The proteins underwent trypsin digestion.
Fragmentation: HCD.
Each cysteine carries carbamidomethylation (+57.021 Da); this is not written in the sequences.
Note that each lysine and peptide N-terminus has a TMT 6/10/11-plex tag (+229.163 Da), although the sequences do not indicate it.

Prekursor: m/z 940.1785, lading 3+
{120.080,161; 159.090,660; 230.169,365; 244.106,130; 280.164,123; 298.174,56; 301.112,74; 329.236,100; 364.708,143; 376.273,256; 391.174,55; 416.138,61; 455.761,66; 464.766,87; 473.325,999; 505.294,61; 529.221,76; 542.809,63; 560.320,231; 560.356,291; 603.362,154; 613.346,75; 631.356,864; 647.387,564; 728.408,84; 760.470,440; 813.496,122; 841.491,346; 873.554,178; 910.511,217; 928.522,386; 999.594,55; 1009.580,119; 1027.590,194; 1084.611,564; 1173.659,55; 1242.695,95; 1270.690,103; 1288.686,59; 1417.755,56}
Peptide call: VSGSAPISVGWFLDGNEIISSPK
How sure: very strong
Molecular formula: C123[13C]8H206N28[15N]2O38 | Mass error: -6.4 ppm | Bonds covered: 18 of 22 | Neutral mass: 2817.514 Da | Stretches of unproven order: S2-S4, G15-E17
Peak annotations:
| m/z | ion |
|---|---|
| 473.325 | y2 |
| 631.356 | b5 |
| 159.090 | imm. W |
| 647.387 | y4 |
| 1084.611 | b10 |
| 760.470 | y5 |
| 928.522 | b8 |
| 230.169 | whole tag |
| 841.491 | b7 |
| 560.356 | y3 |
| 376.273 | y1 |
| 560.320 | b4 |
| 910.511 | b8-18 |
| 1027.590 | b9 |
| 873.554 | y6 |
| 120.080 | imm. F |
| 603.362 | a5 |
| 244.106 | GW internal |
| 280.164 | PIS-18 internal |
| 813.496 | a7 |
| 1009.580 | b9-18 |
| 1270.690 | b11 |
| 329.236 | b1 |
| 1242.695 | a11 |
| 728.408 | b6 |
| 613.346 | b5-18 |
| 301.112 | GNE internal |
| 416.138 | DGNE internal |
| 1288.686 | y10 |
| 1417.755 | b12 |
| 298.174 | PIS internal |
| 391.174 | GWF internal |
| 999.594 | a9 |
| 1173.659 | y9 |